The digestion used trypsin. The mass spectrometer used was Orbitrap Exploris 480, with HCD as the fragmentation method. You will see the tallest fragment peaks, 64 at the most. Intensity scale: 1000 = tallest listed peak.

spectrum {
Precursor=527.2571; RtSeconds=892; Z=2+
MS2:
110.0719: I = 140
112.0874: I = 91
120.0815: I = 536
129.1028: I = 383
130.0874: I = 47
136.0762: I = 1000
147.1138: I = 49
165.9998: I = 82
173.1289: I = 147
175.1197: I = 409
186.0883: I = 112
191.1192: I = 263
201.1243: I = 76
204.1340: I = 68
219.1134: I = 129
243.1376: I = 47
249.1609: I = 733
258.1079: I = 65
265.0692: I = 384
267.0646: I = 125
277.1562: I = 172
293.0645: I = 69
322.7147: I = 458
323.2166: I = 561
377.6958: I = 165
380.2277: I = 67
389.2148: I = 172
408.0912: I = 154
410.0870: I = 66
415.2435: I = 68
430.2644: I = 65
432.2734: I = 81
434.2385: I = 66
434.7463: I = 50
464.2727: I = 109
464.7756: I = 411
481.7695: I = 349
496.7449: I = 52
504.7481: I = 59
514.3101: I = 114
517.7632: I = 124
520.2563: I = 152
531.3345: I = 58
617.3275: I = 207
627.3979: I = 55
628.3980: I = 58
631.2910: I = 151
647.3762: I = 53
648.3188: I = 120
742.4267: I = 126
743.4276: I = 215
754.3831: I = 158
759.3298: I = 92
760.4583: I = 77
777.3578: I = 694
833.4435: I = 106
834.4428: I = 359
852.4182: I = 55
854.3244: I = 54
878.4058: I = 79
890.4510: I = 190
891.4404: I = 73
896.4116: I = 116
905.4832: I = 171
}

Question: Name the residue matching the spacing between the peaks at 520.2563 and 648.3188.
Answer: With a residue mass of 128.0586, glutamine (Q) matches the gap of 128.0625.

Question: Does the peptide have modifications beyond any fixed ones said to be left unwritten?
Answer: No modification to report.

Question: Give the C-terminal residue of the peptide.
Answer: That is glycine (G).

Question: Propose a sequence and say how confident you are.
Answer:
- YLEQMGGAKG: 0.99

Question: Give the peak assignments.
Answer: 204.1340 [y2 +KG] | 389.2148 [y5 +GGA] | 520.2563 [y6 +M] | 648.3188 [y7 +Q] | 777.3578 [y8 +E] | 890.4510 [y9 +L] | 277.1562 [b2 +YL] | 631.2910 [y7-17] | 249.1609 [a2] | 186.0883 [int. GGA] | 136.0762 [Imm-Y]